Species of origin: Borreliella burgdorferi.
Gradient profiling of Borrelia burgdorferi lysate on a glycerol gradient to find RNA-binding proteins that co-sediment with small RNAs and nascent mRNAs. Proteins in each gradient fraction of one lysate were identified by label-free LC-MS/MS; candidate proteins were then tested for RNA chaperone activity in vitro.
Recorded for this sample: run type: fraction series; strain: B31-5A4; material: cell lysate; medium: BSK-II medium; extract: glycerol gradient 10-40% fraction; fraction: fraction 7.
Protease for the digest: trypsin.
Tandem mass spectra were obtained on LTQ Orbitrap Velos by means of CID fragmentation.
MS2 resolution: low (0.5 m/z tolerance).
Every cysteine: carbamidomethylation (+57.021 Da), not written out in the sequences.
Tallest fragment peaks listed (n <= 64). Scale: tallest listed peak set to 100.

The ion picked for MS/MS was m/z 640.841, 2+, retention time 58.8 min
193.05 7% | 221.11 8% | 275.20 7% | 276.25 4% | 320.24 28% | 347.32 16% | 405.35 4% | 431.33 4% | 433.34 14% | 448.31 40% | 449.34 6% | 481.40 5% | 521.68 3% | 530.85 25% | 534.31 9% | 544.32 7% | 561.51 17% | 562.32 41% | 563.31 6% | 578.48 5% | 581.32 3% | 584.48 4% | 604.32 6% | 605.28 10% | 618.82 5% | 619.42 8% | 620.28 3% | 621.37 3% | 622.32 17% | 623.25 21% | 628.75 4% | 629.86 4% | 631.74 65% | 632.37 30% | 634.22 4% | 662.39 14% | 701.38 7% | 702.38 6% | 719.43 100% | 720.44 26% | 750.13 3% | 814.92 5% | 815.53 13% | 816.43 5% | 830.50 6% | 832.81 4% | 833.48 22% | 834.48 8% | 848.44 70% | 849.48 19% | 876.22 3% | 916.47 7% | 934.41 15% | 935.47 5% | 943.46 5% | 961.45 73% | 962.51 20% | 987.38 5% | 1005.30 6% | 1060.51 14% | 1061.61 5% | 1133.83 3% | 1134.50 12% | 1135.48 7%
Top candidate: GYVLEGTLTAEK
Assignment confidence: 0.99
PTMs: none | Formula: C57H93N13O20 | Cleavages seen: 9 of 11 | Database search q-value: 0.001 | Protein: Outer surface protein A (ospA, P0CL66) | Organism: Borreliella burgdorferi
Assigned peaks: 347.32 y3 | 448.31 y4 | 561.51 y5 | 662.39 y6 | 719.43 y7 | 848.44 y8 | 961.45 y9 | 481.40 y9++ | 1060.51 y10 | 530.85 y10++ | 221.11 b2 | 320.24 b3 | 433.34 b4 | 562.32 b5 | 619.42 b6 | 720.44 b7 | 833.48 b8 | 934.41 b9 | 1134.50 b11 | 431.33 y4-NH3 | 701.38 y7-H2O | 830.50 y8-H2O | 943.46 y9-H2O | 815.53 b8-H2O | 916.47 b9-H2O | 193.05 a2 | 405.35 a4 | 534.31 a5 | 631.74 precursor-H2O++ | 449.34 y4 isotope | 563.31 b5 isotope | 620.28 b6 isotope | 816.43 b8-H2O isotope | 834.48 b8 isotope | 849.48 y8 isotope | 935.47 b9 isotope | 962.51 y9 isotope | 1061.61 y10 isotope | 1135.48 b11 isotope